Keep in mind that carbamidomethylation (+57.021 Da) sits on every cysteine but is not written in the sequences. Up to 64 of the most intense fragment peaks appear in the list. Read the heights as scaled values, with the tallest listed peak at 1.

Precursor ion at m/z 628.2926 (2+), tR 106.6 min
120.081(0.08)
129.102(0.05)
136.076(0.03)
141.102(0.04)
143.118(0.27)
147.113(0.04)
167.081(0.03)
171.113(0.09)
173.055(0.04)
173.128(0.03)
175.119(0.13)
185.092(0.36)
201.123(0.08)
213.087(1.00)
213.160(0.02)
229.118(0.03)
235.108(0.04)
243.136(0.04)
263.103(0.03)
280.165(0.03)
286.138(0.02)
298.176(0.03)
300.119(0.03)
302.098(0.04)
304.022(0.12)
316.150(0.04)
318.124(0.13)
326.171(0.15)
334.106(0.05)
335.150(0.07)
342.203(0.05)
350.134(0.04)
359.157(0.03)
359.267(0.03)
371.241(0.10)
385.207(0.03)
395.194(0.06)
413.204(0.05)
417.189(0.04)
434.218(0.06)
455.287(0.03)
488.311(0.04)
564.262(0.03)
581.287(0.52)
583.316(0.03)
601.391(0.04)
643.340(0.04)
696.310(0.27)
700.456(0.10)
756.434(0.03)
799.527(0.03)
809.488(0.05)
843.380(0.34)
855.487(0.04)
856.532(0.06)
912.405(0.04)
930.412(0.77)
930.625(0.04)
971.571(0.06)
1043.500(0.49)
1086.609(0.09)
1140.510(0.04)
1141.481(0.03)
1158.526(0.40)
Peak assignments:
ion	m/z
b2	213.087
y7	930.412
y4	581.287
y8	1043.500
y9	1158.526
a2	185.092
y6	843.380
y5	696.310
b3	326.171
y1	175.119
y2-NH3	318.124
imm F	120.081
internal-LS	201.123
y2	335.150
y3	434.218
b4-H2O	395.194
b4	413.204
y7-H2O	912.405
internal-SFD	350.134
y9-H2O	1140.510
internal-SF	235.108
y3-NH3	417.189
internal-DLS	316.150
internal-FD	263.103
internal-DL	229.118
a4	385.207
y4-NH3	564.262
a3	298.176
internal-LS-CO	173.128
Likeliest peptide: PDLSFDFVCR (99%)
PTMs: only the fixed ones
Theoretical neutral mass: 1254.5703 Da
Precursor error: +0.3 ppm
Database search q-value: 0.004
Species: Helicobacter cinaedi
Neutral mass: 1254.571 Da
Peptide ends: one end was not made by the enzyme

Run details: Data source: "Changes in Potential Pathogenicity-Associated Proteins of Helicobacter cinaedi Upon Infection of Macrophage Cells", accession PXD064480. The sample was prepared from Helicobacter cinaedi CCUG 18818 = ATCC BAA-847. Sample conditions: strain: ATCC BAA-847. Proteolysis was carried out with trypsin. Instrument of acquisition: Q Exactive HF.